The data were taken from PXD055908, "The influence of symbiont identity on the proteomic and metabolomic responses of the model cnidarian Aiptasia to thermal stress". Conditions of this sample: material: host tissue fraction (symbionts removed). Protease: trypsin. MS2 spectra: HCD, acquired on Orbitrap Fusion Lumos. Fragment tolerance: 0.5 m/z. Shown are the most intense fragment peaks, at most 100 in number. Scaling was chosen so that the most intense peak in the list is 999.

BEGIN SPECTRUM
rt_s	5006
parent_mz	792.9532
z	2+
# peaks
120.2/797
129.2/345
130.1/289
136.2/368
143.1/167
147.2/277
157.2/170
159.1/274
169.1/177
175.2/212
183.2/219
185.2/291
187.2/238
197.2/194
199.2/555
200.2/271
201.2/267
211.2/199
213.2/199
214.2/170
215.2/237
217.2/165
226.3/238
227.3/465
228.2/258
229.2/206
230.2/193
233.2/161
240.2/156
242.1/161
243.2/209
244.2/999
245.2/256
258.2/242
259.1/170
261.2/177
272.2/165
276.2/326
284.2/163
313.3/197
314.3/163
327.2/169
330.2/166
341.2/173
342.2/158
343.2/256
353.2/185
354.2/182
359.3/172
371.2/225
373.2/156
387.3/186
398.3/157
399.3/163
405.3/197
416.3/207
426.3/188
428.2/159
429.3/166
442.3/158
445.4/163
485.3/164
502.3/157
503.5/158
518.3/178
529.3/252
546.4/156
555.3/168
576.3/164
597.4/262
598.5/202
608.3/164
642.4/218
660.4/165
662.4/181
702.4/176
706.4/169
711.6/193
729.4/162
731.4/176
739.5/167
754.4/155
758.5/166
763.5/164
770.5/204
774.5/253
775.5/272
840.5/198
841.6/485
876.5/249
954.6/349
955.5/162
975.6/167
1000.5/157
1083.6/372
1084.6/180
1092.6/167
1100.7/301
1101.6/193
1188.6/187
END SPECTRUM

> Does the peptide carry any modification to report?
No, none to report.

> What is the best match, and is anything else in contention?
LLFQELAQLLGDPK (near certain, 99%)

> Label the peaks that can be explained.
* 120.2 = immonium F
* 129.2 = y1-H2O
* 147.2 = y1
* 199.2 = a2
* 227.3 = b2
* 244.2 = y2
* 341.2 = y3-H2O
* 359.3 = y3
* 398.3 = y4-H2O
* 416.3 = y4
* 485.3 = b4-NH3
* 502.3 = b4
* 529.3 = y5
* 642.4 = y6
* 770.5 = y7
* 841.6 = y8
* 954.6 = y9
* 955.5 = y9 13C
* 1083.6 = y10
* 1084.6 = y10 13C